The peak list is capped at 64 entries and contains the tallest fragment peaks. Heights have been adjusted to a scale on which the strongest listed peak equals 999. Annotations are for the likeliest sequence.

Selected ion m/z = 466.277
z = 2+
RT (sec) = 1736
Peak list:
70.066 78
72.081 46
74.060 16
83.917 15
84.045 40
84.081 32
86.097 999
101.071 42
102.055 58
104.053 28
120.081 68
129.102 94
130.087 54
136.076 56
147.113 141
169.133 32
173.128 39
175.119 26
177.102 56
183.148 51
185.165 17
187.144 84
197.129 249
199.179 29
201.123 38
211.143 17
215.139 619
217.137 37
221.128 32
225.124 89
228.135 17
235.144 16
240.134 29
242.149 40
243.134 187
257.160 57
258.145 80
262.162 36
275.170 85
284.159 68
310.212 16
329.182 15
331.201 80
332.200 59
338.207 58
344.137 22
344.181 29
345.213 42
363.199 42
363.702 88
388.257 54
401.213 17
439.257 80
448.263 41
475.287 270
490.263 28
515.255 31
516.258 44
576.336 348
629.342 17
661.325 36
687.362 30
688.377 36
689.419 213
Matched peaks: 74.060 -> T immonium; 84.045 -> E-H2O immonium; 84.081 -> K-NH3 immonium; 86.097 -> L/I immonium; 101.071 -> Q immonium; 102.055 -> a1; 129.102 -> y1-H2O; 130.087 -> y1-NH3; 147.113 -> y1; 173.128 -> int(SL-CO); 201.123 -> int(SL); 215.139 -> a2; 225.124 -> b2-H2O; 242.149 -> int(LQ); 243.134 -> b2; 257.160 -> y2-H2O; 258.145 -> y2-NH3; 275.170 -> y2; 329.182 -> int(SLQ); 338.207 -> b3-H2O; 345.213 -> y6++; 388.257 -> y3; 439.257 -> b4-H2O; 475.287 -> y4; 576.336 -> y5; 689.419 -> y6
Peptide call: ELLTSLQK
Confidence in the match: secure
PTMs: none | Elemental formula: C41H74N10O14 | Monoisotopic mass: 930.5386 Da | Backbone bonds with an ion: 6 of 7 | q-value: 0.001 | Measured neutral mass: 930.539 Da | Order taken from the database: E1-L2

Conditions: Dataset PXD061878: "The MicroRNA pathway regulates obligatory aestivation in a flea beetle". Sample origin: Psylliodes chrysocephalus. Recorded for this sample: material: whole body, adult females (pool of 4). The proteins were cleaved with trypsin. How were the spectra acquired? On Q Exactive, using HCD.